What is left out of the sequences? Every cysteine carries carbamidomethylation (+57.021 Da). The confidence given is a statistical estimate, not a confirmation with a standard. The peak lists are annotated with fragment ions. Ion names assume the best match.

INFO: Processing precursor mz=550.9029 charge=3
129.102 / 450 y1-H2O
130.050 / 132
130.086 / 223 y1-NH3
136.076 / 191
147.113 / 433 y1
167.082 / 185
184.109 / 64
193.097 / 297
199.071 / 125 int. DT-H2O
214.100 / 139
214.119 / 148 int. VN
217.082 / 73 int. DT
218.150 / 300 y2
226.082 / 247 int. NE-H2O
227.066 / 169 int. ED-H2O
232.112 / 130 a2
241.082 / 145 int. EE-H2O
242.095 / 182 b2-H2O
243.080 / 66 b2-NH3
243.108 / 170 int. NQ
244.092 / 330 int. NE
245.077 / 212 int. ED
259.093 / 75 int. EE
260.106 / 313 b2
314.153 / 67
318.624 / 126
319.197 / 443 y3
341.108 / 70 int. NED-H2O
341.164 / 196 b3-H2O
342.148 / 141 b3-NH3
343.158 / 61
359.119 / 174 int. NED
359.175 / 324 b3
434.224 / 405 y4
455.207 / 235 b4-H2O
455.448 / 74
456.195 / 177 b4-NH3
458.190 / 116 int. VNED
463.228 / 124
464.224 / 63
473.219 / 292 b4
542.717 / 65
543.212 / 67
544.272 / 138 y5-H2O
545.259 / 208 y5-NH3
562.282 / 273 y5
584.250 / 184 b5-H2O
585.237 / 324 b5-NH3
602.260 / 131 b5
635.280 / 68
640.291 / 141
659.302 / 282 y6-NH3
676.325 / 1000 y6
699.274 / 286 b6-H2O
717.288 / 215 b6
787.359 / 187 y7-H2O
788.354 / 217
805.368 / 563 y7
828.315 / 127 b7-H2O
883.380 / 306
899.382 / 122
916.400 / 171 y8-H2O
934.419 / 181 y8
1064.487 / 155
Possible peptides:
1) QMVNEDEENQDTAK 99%
Modified residues: none; Calculated monoisotopic mass: 1649.6839 Da; Error: +1.8 ppm; Intensity explained: 80%; Bond coverage: 12 of 13; From protein: Nexilin (NEXN, Q0ZGT2); Location: 287-300; Measured neutral mass: 1649.687 Da; Stretches of unproven order: Q1-M2

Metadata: Biological source: Homo sapiens. Conditions of this sample: material: peripheral blood mononuclear cell nuclear extract; treatment: none (nuclear proteome); extract: nuclear extract, FASP digest; method: label-free, SAX fractionation; fraction: SAX pH 4. Proteins were subjected to digestion with trypsin. Fragmentation was carried out by HCD.